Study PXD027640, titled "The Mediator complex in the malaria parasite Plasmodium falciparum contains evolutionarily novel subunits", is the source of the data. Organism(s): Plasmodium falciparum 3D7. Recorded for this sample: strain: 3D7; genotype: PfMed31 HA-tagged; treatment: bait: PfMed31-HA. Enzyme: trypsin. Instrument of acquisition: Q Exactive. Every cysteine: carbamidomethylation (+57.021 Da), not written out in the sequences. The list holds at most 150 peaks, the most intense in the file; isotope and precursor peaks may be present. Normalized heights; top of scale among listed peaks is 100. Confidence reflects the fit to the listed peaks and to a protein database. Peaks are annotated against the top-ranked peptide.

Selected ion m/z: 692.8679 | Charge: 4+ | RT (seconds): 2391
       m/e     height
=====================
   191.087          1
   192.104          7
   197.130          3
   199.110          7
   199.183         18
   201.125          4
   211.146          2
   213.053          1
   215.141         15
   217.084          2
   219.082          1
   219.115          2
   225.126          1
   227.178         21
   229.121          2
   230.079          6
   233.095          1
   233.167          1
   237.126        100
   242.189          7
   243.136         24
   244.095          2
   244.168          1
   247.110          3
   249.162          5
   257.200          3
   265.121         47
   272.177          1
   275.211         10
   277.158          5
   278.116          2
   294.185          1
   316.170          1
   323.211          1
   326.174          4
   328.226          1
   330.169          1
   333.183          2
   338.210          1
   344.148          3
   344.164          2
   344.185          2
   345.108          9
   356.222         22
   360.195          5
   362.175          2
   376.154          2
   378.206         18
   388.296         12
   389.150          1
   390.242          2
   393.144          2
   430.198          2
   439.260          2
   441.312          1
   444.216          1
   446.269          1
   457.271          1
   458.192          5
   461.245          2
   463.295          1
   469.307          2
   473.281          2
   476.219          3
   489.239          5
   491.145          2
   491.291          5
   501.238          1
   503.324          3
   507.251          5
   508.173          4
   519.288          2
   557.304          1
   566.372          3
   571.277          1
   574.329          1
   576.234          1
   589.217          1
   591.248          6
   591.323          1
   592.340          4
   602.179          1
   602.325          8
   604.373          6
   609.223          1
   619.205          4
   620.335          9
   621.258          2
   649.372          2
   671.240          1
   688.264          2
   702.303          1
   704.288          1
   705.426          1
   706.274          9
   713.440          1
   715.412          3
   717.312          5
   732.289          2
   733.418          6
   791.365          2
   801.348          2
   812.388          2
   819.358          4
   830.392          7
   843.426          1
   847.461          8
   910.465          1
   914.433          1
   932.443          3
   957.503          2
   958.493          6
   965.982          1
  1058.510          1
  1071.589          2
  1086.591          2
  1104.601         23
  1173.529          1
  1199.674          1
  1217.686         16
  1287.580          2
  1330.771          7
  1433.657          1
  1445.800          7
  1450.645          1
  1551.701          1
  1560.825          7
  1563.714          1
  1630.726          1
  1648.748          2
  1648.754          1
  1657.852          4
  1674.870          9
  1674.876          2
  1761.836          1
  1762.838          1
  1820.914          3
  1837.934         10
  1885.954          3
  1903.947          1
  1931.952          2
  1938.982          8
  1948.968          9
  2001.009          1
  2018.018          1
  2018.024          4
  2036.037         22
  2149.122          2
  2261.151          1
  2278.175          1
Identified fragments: 199.110 int PT | 199.183 int IL-CO | 201.125 int DI-CO | 211.146 int LP | 215.141 int LE-CO | 217.084 int TD | 225.126 int LE-H2O | 227.178 int IL | 229.121 int DI | 230.079 int ND | 237.126 a(2) | 242.189 int IK | 243.136 int LE | 244.095 int EN | 247.110 b(2)-H2O | 249.162 int YI-CO | 257.200 y(2)-H2O | 265.121 b(2) | 275.211 y(2) | 277.158 int YI | 278.116 int YN | 326.174 y(8)+++ | 330.169 int TDL | 338.210 int ILE-H2O | 344.148 int DDI | 344.164 int PTY-H2O | 345.108 int NDD | 356.222 int ILE | 360.195 b(3)-H2O | 362.175 int PTY | 378.206 b(3) | 388.296 y(3) | 390.242 int YIL | 393.144 int YND | 458.192 int NDDI | 463.295 a(4) | 469.307 int ILEL | 473.281 b(4)-H2O | 476.219 int PTYN | 491.291 b(4) | 501.238 int KENE | 503.324 y(4) | 508.173 int YNDD | 519.288 int YILE | 591.248 int PTYND | 592.340 a(5) | 602.325 b(5)-H2O | 604.373 y(5) | 620.335 b(5) | 705.426 a(6) | 706.274 int PTYNDD | 715.412 b(6)-H2O | 733.418 b(6) | 847.461 y(7) | 910.465 y(15)-H2O++ | 958.493 y(8)-H2O | 1086.591 y(9)-H2O | 1104.601 y(9) | 1199.674 y(10)-H2O | 1217.686 y(10) | 1330.771 y(11) | 1445.800 y(12) | 1560.825 y(13) | 1657.852 y(14)-NH3 | 1674.870 y(14) | 1820.914 y(15)-NH3 | 1837.934 y(15) | 1938.982 y(16) | 2018.024 b(17)-H2O | 2036.037 b(17) | 2149.122 y(18) | 2261.151 y(19)-NH3 | 2278.175 y(19)
First choice: TYILELPTYNDDIIKENETDLKK - 90%
PTMs: none; Elemental formula: C124H198N28O43; Precursor mass error: +9.3 ppm; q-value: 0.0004; From protein: Glutamate dehydrogenase, putative (PF3D7_0802000, Q8IAM0); Order not shown by the fragments: T1-Y2